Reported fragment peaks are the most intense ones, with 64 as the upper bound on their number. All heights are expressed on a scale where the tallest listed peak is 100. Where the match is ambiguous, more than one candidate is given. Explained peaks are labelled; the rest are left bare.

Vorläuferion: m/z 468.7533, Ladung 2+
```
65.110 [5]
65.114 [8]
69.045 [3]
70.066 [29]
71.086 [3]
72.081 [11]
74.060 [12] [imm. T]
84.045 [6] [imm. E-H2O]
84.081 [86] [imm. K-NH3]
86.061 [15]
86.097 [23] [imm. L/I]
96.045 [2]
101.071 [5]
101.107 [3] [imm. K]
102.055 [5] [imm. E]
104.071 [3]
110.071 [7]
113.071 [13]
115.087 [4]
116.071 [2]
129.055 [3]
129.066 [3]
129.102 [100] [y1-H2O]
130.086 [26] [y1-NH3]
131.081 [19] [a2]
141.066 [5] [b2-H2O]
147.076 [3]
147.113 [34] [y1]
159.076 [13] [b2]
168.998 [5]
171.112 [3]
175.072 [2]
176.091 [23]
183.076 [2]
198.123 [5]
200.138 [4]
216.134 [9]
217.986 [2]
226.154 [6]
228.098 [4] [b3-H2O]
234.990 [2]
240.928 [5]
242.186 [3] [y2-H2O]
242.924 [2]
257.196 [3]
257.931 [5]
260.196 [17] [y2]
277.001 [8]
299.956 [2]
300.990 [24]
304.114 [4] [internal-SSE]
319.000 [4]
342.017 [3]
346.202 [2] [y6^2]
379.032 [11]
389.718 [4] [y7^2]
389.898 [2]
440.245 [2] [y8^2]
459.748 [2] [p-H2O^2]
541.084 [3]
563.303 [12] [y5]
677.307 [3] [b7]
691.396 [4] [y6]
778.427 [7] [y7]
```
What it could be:
* GTSKSSELK | 0.99
Modifications: none | Chemical formula: C38H69N11O16 | Calculated mass: 935.4924 Da | Precursor mass error: -0.3 ppm | Explained intensity: 61% | Backbone bonds with an ion: 6 of 8 | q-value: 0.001 | Source protein: Coiled-coil domain-containing protein 92 (CCDC92, Q53HC0) | Location: 77-85 | Taxon: Homo sapiens

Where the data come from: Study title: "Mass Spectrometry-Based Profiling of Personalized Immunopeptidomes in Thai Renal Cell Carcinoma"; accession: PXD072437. Sample organism: Homo sapiens. Undigested sample; no protease applied. Analysis was carried out on Q Exactive HF.